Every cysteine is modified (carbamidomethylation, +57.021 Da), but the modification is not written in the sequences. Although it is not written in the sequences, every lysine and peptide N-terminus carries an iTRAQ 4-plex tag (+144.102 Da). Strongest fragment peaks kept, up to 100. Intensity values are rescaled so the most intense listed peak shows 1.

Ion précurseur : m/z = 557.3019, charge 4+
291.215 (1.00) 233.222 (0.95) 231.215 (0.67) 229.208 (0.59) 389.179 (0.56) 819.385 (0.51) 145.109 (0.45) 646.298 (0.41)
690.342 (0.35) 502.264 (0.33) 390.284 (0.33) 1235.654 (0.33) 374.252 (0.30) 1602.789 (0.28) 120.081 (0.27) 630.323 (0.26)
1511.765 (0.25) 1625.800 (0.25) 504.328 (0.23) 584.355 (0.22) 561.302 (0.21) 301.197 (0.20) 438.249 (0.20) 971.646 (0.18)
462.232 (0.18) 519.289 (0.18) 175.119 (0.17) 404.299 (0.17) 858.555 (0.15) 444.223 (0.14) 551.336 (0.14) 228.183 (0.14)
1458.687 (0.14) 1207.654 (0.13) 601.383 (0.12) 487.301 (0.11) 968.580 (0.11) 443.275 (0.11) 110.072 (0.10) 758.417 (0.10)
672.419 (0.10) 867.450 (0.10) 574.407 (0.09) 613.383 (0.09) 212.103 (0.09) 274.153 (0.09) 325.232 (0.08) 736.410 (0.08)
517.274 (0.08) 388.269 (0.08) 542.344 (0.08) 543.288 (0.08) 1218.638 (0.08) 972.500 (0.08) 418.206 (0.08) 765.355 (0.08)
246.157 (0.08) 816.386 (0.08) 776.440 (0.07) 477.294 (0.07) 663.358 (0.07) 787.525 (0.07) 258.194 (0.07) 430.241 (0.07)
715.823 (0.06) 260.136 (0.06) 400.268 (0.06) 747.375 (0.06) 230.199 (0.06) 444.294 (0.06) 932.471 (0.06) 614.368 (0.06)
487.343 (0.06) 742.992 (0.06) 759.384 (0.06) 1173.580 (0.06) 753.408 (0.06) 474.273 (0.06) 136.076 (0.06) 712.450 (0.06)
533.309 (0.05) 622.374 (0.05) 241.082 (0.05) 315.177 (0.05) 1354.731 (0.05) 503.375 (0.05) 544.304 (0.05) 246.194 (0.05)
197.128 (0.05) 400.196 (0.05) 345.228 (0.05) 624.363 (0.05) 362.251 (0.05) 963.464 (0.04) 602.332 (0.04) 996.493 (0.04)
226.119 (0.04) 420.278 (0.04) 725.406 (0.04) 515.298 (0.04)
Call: EDLQEGFKFENPNVK (near certain)
Modifications: only the fixed ones | Monoisotopic mass: 2225.1694 Da | Error: +4.1 ppm | Backbone bonds with an ion: 12 of 14 | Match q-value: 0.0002 | Protein: Iron-binding protein IscA (iscA, A0A1D3F824) | Location: 81-95 | Taxon: Neisseria gonorrhoeae
Fragment matches: 291.22 y1+, 390.28 y2+, 504.33 y3+, 601.38 y4+, 301.20 y4++, 274.15 b1+, 389.18 b2+, 502.26 b3+, 630.32 b4+, 816.39 b6+, 963.46 b7+, 1235.65 b8+, 1511.77 b10+, 1625.80 b11+, 487.30 y3-NH3+, 584.36 y4-NH3+, 725.41 y10-H2O++, 1218.64 b8-NH3+, 747.38 b10-H2O++, 246.16 a1+, 474.27 a3+, 602.33 a4+, 1207.65 a8+, 477.29 internal GFK, 624.36 internal GFKF, 663.36 internal KFEN, 120.08 imm(F), 145.11 whole tag
Probable co-eluting peptide: DTTVEEINALM[+15.9949]K, 3+, precursor 556.63. Ions: 438.25 y2+, 462.23 b3+, 551.34 y3+, 561.30 b4+, 622.37 y4+, 690.34 b5+, 819.39 b6+, 932.47 b7+

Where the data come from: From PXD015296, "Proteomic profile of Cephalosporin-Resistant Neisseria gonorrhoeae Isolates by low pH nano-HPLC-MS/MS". Organism(s): Neisseria gonorrhoeae. The study compares the whole-cell proteomes of three extended-spectrum cephalosporin-resistant Neisseria gonorrhoeae clinical isolates with the susceptible reference strain ATCC 49226 to explore resistance mechanisms. All four strains were labelled with iTRAQ 4plex, mixed, and fractionated by high-pH reversed-phase chromatography before low-pH nano-LC-MS/MS. Recorded for this sample: material: cells; medium: GC agar; time: 20 h growth; extract: whole-cell lysate, tryptic peptides; itraq channels: reference strain ATCC 49226 (114) and three cephalosporin-resistant clinical isolates (115, 116, 117). Digestion enzyme: trypsin. The instrument used was Q Exactive.